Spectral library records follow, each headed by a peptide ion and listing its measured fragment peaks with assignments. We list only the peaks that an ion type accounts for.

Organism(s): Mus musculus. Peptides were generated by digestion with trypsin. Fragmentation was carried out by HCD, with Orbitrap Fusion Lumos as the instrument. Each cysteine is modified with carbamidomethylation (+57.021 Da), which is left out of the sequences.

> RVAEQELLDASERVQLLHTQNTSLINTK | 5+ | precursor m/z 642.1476
713.358|100(b6) 756.734|100(y20+++) 794.424|88(y21+++)
826.442|42(b7) 718.391|32(y19+++) 584.315|28(b5)
832.116|24(y22+++) 456.255|22(b4) 694.716|12(y18+++)
1119.599|12(y10) 809.427|11(b7-NH3) 327.215|10(b3)
685.364|10(y12++) 357.182|9(b6++) 875.139|9(y23+++)
362.203|8(y3) 696.332|7(b6-NH3) 675.398|6(y6)
1125.606|6(b10) 628.834|5(y11++) 588.365|5(y5)
890.481|5(y8) 475.286|5(y4) 248.160|5(y2)
292.662|4(b5++) 240.098|4(internal EQ-H2O) 258.109|4(internal EQ)
Certainty: 0.99

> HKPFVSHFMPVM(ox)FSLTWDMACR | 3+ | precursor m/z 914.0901
266.161|100(b2) 1286.567|74(y10) 939.385|71(y7)
1139.497|70(y9) 537.229|65(y4) 248.150|57(b2-H2O)
1629.708|52(y13) 715.357|52(internal PFVSHF) 838.332|47(y6)
1052.472|43(y8) 1111.545|33(b9) 652.255|30(y5)
1696.761|28(y14-CH4SO) 568.288|27(internal PFVSH) 1369.597|25(y11-CH4SO)
490.758|23(b8++) 556.280|22(b9++) 372.167|21(internal SHF)
1843.828|20(y15-CH4SO) 1760.733|18(y14) 417.223|15(b7++)
1433.615|15(y11) 980.512|14(b8) 1066.459|14(y17++)
344.162|14(internal PVM(ox)) 245.129|14(internal PF) 727.860|12(b12++)
169.133|12(internal PV-CO) 1229.560|12(y20-NH3++) 225.098|11(internal SH)
197.128|11(internal PV) 696.374|11(b6)
Certainty: 0.95